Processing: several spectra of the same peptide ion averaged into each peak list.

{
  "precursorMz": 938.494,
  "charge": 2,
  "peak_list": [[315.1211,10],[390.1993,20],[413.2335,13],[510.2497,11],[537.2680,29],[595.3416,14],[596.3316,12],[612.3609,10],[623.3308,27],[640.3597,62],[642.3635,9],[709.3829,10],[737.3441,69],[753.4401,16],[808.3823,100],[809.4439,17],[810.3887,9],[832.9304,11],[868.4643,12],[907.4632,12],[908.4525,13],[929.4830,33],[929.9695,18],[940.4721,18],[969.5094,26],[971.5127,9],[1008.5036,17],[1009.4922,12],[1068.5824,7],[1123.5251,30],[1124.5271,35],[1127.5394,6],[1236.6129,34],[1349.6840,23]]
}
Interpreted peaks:
* 315.1211 = internal AEN
* 390.1993 = y4
* 413.2335 = b4
* 510.2497 = b5-NH3
* 537.2680 = y5
* 612.3609 = a6
* 623.3308 = b6-NH3
* 640.3597 = b6
* 737.3441 = y7
* 753.4401 = b7
* 808.3823 = y8
* 868.4643 = b8
* 907.4632 = y9
* 929.4830 = precursor-H2O++
* 929.9695 = precursor-NH3++
* 969.5094 = b9
* 1008.5036 = y10
* 1009.4922 = y10 iso1
* 1068.5824 = b10
* 1123.5251 = y11
* 1124.5271 = y11 iso1
* 1236.6129 = y12
* 1349.6840 = y13
Call: VLAENLLDTVAAEFGASR
Confidence: 0.99
PTMs: none
Elemental formula: C82H134N22O28
Calculated mass: 1874.9738 Da
Share of listed intensity explained: 83%
Backbone bonds with an ion: 10 of 17
From protein: Protein RIK (Q32SG5)
Protein's organism: Zea mays
Stretches of unproven order: V1-E4, A12-E13, G15-R18

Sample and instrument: Sampled organism(s): Zea mays. Acquired with CID fragmentation.